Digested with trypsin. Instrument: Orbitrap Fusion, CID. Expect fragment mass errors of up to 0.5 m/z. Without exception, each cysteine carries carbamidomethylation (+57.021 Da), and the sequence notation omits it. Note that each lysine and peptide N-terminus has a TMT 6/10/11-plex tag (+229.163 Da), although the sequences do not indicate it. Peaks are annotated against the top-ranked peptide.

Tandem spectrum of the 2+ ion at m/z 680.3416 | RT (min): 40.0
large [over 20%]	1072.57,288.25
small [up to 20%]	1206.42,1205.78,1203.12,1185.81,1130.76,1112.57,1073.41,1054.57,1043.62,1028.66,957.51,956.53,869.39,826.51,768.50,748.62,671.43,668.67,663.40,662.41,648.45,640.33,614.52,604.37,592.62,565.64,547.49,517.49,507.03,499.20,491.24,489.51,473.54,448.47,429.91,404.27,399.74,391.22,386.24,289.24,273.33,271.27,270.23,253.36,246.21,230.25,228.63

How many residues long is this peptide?
Residue count: 10.

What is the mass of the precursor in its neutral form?
The calculation (m/z − 1.00728) × 2 returns 1358.669 Da.

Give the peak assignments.
288.25 -> y2, 663.40 -> b5, 826.51 -> b6, 957.51 -> b7, 1072.57 -> b8, 1185.81 -> b9, 271.27 -> y2-NH3, 671.43 -> prec-H2O++, 1073.41 -> b8 M+1

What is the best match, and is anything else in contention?
SSSTAYMDLR
Estimated probability: 99%
Other contenders: -

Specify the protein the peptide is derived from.
Anti-H5N1 hemagglutinin monoclonal anitbody H5M9 heavy chain (U5LP42), residues 94 to 103 (other genes whose proteins hold it: 2).